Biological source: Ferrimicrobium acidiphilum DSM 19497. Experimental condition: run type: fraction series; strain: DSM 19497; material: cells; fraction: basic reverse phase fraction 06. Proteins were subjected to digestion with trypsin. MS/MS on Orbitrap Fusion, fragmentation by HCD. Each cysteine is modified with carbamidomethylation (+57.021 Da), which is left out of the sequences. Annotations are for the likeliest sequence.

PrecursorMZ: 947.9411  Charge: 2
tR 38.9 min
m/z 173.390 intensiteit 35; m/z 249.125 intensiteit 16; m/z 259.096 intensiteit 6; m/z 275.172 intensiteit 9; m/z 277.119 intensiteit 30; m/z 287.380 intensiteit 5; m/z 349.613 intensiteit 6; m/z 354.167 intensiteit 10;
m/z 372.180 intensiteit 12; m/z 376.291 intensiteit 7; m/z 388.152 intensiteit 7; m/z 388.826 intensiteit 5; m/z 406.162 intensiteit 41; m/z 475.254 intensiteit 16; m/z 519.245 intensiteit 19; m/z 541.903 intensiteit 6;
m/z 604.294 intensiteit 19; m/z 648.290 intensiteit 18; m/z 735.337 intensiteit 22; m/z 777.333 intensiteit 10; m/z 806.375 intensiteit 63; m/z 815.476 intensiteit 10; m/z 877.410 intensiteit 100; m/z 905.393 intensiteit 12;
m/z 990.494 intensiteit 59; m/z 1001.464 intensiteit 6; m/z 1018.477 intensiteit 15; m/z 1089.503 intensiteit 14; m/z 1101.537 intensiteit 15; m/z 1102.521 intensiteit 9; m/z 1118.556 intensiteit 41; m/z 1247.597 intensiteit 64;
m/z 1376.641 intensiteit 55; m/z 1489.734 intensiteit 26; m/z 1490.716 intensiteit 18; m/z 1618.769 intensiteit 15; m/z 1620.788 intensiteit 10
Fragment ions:
| m/z | ion |
|---|---|
| 275.172 | y3 |
| 475.254 | y5 |
| 604.294 | y6 |
| 735.337 | y7 |
| 806.375 | y8 |
| 877.410 | y9 |
| 990.494 | y10 |
| 1118.556 | y11 |
| 1247.597 | y12 |
| 1376.641 | y13 |
| 1489.734 | y14 |
| 1618.769 | y15 |
| 277.119 | b2 |
| 406.162 | b3 |
| 519.245 | b4 |
| 648.290 | b5 |
| 777.333 | b6 |
| 905.393 | b7 |
| 1018.477 | b8 |
| 1101.537 | y11-NH3 |
| 388.152 | b3-H2O |
| 249.125 | a2 |
| 259.096 | internal Q(+0.98)E |
| 354.167 | internal Q(+0.98)EL-H2O |
| 372.180 | internal Q(+0.98)EL |
Peptide: FQ(+0.98)ELEEQLAAMEAEGAK
Probability: 95%
Explained intensity: 84%
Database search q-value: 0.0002
Taxon: Ferrimicrobium acidiphilum
Neutral mass: 1893.868 Da